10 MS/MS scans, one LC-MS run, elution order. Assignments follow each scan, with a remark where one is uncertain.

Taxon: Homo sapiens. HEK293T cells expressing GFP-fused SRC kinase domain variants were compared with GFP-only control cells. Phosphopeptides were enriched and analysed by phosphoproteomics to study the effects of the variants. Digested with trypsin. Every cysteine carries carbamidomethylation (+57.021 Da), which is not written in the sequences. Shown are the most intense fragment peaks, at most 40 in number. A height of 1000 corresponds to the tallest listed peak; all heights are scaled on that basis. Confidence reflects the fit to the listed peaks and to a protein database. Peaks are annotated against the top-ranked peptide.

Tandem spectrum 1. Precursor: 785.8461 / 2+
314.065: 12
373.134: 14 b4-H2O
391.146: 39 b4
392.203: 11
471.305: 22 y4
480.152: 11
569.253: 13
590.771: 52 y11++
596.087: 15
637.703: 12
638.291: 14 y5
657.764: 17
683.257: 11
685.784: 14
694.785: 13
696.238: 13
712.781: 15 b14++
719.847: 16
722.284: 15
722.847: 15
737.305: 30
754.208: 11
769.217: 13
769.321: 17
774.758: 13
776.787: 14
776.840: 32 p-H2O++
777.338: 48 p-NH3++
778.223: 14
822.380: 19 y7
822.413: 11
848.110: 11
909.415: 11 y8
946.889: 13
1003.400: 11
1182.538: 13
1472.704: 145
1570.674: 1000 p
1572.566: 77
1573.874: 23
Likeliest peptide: SSESPSSSPSS(+79.97)PARK
P(correct): 0.85

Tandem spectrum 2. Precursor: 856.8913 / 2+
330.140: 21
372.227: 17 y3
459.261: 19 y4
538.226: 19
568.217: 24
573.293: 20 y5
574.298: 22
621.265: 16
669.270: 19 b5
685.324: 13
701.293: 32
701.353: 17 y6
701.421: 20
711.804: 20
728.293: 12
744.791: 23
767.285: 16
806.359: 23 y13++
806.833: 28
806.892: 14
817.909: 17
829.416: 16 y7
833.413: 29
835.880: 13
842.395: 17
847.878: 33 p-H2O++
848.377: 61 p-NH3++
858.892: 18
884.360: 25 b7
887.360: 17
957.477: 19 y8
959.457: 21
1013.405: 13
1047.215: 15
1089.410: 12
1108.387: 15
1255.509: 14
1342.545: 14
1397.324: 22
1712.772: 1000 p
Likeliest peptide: TPVQY(+79.97)SQQQNSPQK
P(correct): 0.90
Runners-up: T(+79.97)PVQYSQQQNSPQK - 0.05

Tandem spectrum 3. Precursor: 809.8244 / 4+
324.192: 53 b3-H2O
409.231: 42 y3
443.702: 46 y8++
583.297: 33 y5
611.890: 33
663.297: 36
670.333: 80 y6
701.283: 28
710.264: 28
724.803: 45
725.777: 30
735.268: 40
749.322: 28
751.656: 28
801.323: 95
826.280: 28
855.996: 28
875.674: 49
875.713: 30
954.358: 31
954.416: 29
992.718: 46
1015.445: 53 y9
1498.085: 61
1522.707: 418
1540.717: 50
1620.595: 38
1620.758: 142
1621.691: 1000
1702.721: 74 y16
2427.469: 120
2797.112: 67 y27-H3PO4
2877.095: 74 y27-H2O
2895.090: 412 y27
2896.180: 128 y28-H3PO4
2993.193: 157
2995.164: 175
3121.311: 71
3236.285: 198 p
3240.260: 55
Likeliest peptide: ELVGDT(+79.97)GSQEGDHEPSGSETEEDTSSSPHR
P(correct): 0.40
Runners-up: ELVGDTGS(+79.97)QEGDHEPSGSETEEDTSSSPHR - 0.35; ELVGDTGSQEGDHEPS(+79.97)GSETEEDTSSSPHR - 0.05; ELVGDTGSQEGDHEPSGS(+79.97)ETEEDTSSSPHR - 0.05

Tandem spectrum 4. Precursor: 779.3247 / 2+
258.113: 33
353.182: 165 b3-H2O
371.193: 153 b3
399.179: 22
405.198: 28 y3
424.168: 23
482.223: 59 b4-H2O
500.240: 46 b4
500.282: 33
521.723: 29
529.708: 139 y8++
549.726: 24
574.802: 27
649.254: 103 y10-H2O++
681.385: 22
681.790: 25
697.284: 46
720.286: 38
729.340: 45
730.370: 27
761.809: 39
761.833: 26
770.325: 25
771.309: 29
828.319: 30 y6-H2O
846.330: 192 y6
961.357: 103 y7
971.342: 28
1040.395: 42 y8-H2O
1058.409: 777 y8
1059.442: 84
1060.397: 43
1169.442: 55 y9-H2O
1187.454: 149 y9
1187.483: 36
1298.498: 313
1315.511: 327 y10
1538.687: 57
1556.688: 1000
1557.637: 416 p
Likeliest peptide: EIQEPDPTY(+79.97)EEK
P(correct): 0.99

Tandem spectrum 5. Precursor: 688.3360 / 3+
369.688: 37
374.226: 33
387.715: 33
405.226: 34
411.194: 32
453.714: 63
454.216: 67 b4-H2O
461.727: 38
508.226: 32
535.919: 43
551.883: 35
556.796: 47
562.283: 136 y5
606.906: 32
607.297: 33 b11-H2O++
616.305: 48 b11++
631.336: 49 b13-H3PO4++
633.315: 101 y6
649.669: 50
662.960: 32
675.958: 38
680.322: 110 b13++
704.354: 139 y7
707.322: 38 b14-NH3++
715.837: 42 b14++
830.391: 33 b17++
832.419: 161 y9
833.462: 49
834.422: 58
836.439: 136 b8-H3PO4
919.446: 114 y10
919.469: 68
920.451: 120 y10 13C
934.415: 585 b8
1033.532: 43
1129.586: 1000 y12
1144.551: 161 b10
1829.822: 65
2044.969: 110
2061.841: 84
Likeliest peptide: NNSRVS(+79.97)PVPLSGAAAGTEQK
P(correct): 0.70
Runners-up: NNS(+79.97)RVSPVPLSGAAAGTEQK - 0.20

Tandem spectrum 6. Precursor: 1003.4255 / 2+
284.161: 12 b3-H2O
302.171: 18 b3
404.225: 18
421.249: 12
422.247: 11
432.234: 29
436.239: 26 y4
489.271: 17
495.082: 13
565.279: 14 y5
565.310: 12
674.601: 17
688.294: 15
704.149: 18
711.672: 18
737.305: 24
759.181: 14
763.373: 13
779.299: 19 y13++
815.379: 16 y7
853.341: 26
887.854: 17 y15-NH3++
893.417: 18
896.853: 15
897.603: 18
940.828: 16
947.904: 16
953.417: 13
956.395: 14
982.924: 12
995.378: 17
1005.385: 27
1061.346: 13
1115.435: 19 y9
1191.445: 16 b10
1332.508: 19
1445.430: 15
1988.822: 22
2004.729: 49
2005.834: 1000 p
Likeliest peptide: ITSFPESEGY(+79.97)SYETSTK
P(correct): 0.80
Runners-up: ITSFPES(+79.97)EGYSYETSTK - 0.05

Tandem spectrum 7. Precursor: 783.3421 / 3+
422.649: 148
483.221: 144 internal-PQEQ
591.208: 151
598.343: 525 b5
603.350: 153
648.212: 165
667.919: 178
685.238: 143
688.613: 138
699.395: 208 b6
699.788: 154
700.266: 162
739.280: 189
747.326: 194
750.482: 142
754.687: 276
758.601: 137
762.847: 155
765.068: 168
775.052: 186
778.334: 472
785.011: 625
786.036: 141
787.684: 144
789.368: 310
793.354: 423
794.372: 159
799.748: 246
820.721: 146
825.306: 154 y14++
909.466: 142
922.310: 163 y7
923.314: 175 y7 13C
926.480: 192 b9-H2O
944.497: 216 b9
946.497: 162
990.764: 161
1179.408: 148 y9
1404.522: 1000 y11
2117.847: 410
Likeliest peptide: LLLEETSSAPQEQY(+79.97)GECGEK
P(correct): 0.90

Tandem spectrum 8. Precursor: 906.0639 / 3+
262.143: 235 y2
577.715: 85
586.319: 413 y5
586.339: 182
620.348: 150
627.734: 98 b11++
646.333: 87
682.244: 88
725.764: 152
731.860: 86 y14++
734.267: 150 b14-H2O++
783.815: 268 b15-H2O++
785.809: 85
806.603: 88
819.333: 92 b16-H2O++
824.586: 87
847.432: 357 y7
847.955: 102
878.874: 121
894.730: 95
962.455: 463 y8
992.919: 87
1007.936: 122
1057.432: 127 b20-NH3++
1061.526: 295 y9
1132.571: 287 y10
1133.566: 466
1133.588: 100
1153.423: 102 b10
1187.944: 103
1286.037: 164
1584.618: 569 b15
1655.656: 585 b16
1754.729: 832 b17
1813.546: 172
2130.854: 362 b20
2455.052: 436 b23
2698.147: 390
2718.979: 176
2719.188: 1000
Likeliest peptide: SSAEDRS(+79.97)PENTGSSVAVDNFPQVDK
P(correct): 0.45
Runners-up: S(+79.97)SAEDRSPENTGSSVAVDNFPQVDK - 0.25; SS(+79.97)AEDRSPENTGSSVAVDNFPQVDK - 0.15

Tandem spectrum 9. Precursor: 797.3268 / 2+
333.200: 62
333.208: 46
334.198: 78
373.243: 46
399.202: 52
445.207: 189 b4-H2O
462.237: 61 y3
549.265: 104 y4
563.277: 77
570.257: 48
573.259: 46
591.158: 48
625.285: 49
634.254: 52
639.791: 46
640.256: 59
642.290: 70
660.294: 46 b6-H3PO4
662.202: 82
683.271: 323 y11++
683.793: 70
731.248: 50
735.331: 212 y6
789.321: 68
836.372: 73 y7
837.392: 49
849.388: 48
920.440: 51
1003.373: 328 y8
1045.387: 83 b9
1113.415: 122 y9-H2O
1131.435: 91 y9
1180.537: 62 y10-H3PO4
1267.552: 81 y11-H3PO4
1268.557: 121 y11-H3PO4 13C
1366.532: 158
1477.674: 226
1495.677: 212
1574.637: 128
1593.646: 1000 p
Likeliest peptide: EVSFQS(+79.97)TGESEWK
P(correct): 0.95

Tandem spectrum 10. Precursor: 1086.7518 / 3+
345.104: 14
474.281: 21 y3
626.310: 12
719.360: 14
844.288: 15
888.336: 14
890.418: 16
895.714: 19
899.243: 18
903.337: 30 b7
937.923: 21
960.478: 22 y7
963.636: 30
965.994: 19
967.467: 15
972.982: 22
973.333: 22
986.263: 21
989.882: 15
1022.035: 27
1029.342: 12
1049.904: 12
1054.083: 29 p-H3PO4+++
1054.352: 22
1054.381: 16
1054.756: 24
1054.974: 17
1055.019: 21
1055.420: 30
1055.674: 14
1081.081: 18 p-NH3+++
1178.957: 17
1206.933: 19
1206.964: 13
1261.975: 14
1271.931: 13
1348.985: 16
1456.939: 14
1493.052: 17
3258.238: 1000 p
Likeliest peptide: TEQDHYETDY(+79.97)TTGGESCDELEEDWIR
P(correct): 0.30
Runners-up: TEQDHYETDYTTGGES(+79.97)CDELEEDWIR - 0.15